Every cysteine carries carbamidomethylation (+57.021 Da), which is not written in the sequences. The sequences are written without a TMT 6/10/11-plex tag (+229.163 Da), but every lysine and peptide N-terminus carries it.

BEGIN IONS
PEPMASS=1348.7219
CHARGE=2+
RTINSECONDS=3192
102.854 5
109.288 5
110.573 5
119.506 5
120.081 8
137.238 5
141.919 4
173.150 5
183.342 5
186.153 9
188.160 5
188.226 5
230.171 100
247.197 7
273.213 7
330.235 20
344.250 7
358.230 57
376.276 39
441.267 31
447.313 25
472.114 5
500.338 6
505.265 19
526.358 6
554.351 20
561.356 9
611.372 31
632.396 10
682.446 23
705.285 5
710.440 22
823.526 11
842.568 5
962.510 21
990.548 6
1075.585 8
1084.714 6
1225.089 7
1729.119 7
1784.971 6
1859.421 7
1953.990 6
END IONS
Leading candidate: QM(ox)IGVLQESYLNLGGSEANAK (prob. 90%)
Modifications: oxidation on M2
Chemical formula: C111[13C]8H196N28[15N]2O38S
Calculated monoisotopic mass: 2695.4257 Da
Error: +1.3 ppm
Share of listed intensity explained: 70%
Bonds covered: 7 of 20
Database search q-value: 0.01
Protein's organism: Mus musculus
Order not shown by the fragments: I3-L13, G14-E17
Identified fragments: 230.17: tag ion, 330.24: a1, 358.23: b1, 376.28: y1, 441.27: b2-CH4SO, 447.31: y2, 505.27: b2, 554.35: b3-CH4SO, 561.36: y3, 611.37: b4-CH4SO, 632.40: y4, 710.44: b5-CH4SO, 823.53: b6-CH4SO, 962.51: y8, 1784.97: b15-CH4SO

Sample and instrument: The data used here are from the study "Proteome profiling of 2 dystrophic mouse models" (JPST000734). Species sampled: Mus musculus. The sample: strain: C57BL/6 background; material: tibialis anterior muscle; health: mixed: healthy and Duchenne muscular dystrophy models; time: 16 weeks of age; multiplexed genotypes: wild type, mdx, mdx52 (3 mice each); fraction: IEF fraction 55. Digestion protease: trypsin. How were the spectra acquired? On Q Exactive, using HCD.